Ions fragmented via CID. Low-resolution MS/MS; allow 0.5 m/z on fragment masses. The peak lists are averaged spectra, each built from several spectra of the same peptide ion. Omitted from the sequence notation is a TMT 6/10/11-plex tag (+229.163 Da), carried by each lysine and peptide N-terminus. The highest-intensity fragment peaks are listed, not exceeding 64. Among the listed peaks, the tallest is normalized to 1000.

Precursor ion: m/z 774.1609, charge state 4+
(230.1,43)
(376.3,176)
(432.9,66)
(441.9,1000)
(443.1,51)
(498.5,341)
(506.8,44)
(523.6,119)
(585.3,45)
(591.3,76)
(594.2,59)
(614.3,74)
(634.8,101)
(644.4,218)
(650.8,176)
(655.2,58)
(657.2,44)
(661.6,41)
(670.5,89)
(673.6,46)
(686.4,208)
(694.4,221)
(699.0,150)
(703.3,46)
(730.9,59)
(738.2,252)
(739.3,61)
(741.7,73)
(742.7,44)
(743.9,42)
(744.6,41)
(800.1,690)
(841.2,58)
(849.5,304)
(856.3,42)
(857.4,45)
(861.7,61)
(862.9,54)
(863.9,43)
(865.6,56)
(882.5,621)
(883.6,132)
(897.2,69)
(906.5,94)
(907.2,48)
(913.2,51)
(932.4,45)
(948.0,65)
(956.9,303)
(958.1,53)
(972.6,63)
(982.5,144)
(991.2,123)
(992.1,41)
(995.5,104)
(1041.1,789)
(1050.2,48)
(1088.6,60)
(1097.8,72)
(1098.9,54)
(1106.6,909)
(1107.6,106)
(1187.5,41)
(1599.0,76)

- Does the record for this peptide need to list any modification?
  Yes, it carries oxidation on M21.

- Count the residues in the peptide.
  23 amino acid residues.

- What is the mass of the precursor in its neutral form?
  That works out to 3092.614 Da: (m/z − 1.00728) × 4.

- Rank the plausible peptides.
  DIWPSTEEIAQVVQSSVLPDM(ox)FK (confidence 0.99)

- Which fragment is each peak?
  y1 (376.3) | y2 (523.6) | y3 (670.5) | y5 (882.5) | y5++ (441.9) | y6 (995.5) | y6++ (498.5) | y9++ (634.8) | y10++ (699.0) | b3 (644.4) | b8 (1187.5) | b9++ (650.8) | b10++ (686.4) | b12 (1599.0) | b12++ (800.1) | b13++ (849.5) | b15++ (956.9) | b17++ (1050.2) | b18++ (1106.6) | b15-H2O++ (948.0) | b17-H2O++ (1041.1) | b18-H2O++ (1097.8) | y5 M+1 (883.6)

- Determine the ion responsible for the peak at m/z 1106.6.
  Assignment for m/z 1106.6: b18++, i.e. the first 18 residues (DIWPSTEEIAQVVQSSVL), charge 2+.